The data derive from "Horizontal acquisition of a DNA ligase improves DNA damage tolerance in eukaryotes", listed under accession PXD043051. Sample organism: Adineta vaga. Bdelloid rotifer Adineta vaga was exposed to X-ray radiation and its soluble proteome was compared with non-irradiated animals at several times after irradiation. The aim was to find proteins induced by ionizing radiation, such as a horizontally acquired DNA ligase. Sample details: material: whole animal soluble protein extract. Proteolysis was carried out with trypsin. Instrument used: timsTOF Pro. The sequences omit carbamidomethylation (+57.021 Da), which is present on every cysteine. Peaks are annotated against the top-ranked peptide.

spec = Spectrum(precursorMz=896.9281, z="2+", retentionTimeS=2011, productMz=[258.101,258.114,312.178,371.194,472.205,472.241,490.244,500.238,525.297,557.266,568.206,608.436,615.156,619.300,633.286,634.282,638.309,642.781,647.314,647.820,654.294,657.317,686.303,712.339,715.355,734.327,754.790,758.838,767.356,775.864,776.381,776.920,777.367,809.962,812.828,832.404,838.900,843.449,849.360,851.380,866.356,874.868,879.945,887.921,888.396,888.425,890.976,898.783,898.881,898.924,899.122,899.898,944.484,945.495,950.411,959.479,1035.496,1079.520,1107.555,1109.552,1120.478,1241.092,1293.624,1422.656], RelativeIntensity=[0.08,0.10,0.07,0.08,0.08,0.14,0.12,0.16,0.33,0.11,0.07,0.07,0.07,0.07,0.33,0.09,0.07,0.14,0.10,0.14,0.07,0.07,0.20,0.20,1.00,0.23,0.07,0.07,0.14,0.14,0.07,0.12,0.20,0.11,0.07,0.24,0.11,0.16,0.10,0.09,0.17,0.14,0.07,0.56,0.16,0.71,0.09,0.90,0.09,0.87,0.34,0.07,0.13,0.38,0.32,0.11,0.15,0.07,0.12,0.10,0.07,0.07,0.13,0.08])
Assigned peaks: 715.355 = y5; 888.425 = precursor-NH3++; 887.921 = precursor-H2O++; 950.411 = b8; 832.404 = y13++; 686.303 = b6; 843.449 = y6; 500.238 = b4; 647.820 = y10++ isotope; 767.356 = y12-NH3++; 472.241 = a4; 775.864 = y12++; 944.484 = y7; 1293.624 = y10; 1107.555 = y8; 490.244 = y3; 557.266 = b5; 849.360 = b7; 647.314 = y10++; 371.194 = b3; 1422.656 = y11; 638.309 = y10-H2O++
Shortlist:
* ELQEGEYTKPQWER - 50%
* EIQEGEYTKPQWER - 50%
Mass alone cannot separate the I and L versions.